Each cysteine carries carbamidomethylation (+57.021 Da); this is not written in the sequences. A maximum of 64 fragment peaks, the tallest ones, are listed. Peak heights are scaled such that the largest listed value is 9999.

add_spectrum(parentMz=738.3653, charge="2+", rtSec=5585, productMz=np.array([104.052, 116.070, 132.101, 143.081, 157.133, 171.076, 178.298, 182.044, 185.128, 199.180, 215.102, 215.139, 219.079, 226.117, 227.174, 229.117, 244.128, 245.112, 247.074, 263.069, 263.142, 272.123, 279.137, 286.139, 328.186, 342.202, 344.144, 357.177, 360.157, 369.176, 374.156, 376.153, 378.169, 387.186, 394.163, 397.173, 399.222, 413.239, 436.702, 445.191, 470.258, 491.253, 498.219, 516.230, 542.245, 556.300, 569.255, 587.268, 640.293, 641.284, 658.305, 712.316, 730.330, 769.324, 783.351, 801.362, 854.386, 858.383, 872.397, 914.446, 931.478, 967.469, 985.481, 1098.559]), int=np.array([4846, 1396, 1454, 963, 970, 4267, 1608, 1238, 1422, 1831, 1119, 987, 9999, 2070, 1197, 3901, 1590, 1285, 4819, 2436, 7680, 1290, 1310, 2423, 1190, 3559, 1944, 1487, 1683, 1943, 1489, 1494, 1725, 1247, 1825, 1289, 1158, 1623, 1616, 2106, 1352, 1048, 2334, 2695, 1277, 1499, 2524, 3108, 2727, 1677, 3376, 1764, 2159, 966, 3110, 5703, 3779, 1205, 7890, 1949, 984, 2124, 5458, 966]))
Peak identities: 132.101 is y1, 263.142 is y2, 378.169 is y3, 491.253 is y4, 143.081 is b2, 244.128 is b3, 387.186 is b4, 516.230 is b5, 587.268 is b6, 658.305 is b7, 801.362 is b8, 872.397 is b9, 985.481 is b10, 1098.559 is b11, 360.157 is y3-H2O, 226.117 is b3-H2O, 369.176 is b4-H2O, 498.219 is b5-H2O, 569.255 is b6-H2O, 640.293 is b7-H2O, 783.351 is b8-H2O, 854.386 is b9-H2O, 967.469 is b10-H2O, 157.133 is int. AL-CO, 185.128 is int. AL, 199.180 is int. LI-CO, 215.102 is int. AE[+14.0157], 219.079 is int. DM-CO, 227.174 is int. LI, 229.117 is int. ID, 245.112 is int. TE[+14.0157], 247.074 is int. DM, 272.123 is int. EAA, 286.139 is int. AAE[+14.0157], 328.186 is int. E[+14.0157]AL, 342.202 is int. LID, 344.144 is int. E[+14.0157]EA, 357.177 is int. AAE[+14.0157]A, 374.156 is int. TE[+14.0157]E, 399.222 is int. AE[+14.0157]AL, 413.239 is int. ALID, 445.191 is int. ATE[+14.0157]E, 104.052 is Imm-M
Peptide matches:
#1 AATE[+14.0157]EAAE[+14.0157]ALIDML	90%
Elemental formula: C63H106N14O24S
Monoisotopic mass: 1474.7225 Da
Bonds covered: 12 of 13

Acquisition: The sample was obtained from Methanococcus maripaludis. Sample conditions: material: Strep-Tactin affinity-purified protein complexes. The peptides result from digestion with trypsin. Instrument of acquisition: Orbitrap Fusion Lumos.